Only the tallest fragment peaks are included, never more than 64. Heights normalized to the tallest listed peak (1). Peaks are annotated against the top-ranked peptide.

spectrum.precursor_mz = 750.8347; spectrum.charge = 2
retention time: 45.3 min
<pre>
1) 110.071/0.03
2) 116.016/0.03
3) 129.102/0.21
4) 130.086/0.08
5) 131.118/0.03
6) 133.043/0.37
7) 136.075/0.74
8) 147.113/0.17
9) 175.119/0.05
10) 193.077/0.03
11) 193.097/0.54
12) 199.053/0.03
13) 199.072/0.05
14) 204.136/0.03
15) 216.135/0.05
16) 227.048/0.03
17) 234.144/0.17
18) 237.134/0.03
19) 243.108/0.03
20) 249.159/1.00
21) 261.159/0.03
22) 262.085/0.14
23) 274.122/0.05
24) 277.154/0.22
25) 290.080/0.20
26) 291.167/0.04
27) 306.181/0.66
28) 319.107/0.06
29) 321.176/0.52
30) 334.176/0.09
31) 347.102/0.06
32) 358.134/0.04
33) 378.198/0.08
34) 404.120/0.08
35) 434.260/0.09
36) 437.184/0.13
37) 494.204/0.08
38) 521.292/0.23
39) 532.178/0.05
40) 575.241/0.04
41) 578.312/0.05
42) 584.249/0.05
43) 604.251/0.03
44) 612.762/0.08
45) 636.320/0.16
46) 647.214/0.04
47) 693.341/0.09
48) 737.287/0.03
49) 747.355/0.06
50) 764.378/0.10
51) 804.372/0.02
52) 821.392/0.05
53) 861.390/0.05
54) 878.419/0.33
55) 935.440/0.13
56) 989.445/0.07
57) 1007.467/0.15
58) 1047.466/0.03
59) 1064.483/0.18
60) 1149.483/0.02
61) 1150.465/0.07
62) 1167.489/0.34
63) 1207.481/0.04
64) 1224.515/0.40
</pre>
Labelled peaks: 147.113 = y1+; 234.144 = y2+; 321.176 = y3+; 434.260 = y4+; 521.292 = y5+; 636.320 = y6+; 764.378 = y7+; 878.419 = y8+; 1007.467 = y9+; 1167.489 = y10+; 584.249 = y10++; 334.176 = b2+; 494.204 = b3+; 737.287 = b5+; 129.102 = y1-H2O+; 130.086 = y1-NH3+; 216.135 = y2-H2O+; 747.355 = y7-NH3+; 861.390 = y8-NH3+; 989.445 = y9-H2O+; 1149.483 = y10-H2O+; 1150.465 = y10-NH3+; 575.241 = y10-H2O++; 193.097 = a1+; 306.181 = a2+; 243.108 = NQ internal; 262.085 = C[Carbamidomethyl]E-CO internal; 274.122 = IC[Carbamidomethyl] internal; 290.080 = C[Carbamidomethyl]E internal; 358.134 = NQD internal; 404.120 = C[Carbamidomethyl]EN internal; 532.178 = C[Carbamidomethyl]ENQ internal; 133.043 = immonium C(cam); 136.075 = immonium Y
Putative peptide: [Carbamidomethyl]-YIC[Carbamidomethyl]ENQDSISSK - weak; or YIC[Carbamidomethyl]E[Carbamidomethyl]NQDSISSK - very weak
The doubt is over which residue is modified.

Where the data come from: Organism of origin: Homo sapiens. Proteolysis was carried out with trypsin. Recorded on Q Exactive HF.